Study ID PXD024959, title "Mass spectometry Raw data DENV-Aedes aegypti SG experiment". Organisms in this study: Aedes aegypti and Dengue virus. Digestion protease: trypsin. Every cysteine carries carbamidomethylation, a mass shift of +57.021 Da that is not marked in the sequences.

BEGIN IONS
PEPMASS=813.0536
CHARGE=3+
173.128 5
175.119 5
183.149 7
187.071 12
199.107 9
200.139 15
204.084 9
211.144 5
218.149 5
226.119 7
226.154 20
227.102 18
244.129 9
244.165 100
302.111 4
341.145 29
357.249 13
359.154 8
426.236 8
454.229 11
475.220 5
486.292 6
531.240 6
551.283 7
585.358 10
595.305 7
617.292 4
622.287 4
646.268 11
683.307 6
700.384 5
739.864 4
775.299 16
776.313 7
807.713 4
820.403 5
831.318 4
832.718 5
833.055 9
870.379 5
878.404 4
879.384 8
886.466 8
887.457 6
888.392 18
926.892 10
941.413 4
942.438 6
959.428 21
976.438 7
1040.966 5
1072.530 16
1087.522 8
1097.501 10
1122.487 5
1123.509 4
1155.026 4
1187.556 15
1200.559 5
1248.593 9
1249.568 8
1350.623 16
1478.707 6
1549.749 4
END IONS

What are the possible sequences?
KDDTADEIAKYDGEWDVELPK, almost certain

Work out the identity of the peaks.
* 183.149 = internal LP-CO
* 187.071 = internal AD
* 200.139 = internal AK
* 211.144 = internal LP
* 226.119 = b2-H2O+
* 226.154 = y2-H2O+
* 227.102 = b2-NH3+
* 244.129 = b2+
* 244.165 = y2+
* 302.111 = internal WD
* 341.145 = b3-H2O+
* 357.249 = y3+
* 359.154 = b3+
* 486.292 = y4+
* 531.240 = b5+
* 585.358 = y5+
* 617.292 = b11-NH3++
* 646.268 = b6+
* 683.307 = b12++
* 700.384 = y6+
* 739.864 = y12++
* 775.299 = b7+
* 870.379 = b8-H2O+
* 886.466 = y7+
* 888.392 = b8+
* 926.892 = b16++
* 941.413 = b9-H2O+
* 959.428 = b9+
* 976.438 = b17++
* 1040.966 = b18++
* 1072.530 = y9+
* 1087.522 = b10+
* 1097.501 = b19++
* 1155.026 = y20++
* 1187.556 = y10+
* 1350.623 = y11+
* 1478.707 = y12+
* 1549.749 = y13+

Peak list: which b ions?
b2, b3, b5, b6, b7, b8, b9, b10, b12, b16, b17, b18 and b19.

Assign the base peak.
m/z 244.165, ion y2+, the last 2 residues (PK), charge 1+.

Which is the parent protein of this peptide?
Uncharacterized protein (5579514, A0A6I8TGL8, Aedes aegypti), residues 91 to 111; the same sequence is also encoded elsewhere (other genes: 1).

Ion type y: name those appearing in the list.
y2, y3, y4, y5, y6, y7, y9, y10, y11, y12, y13 and y20.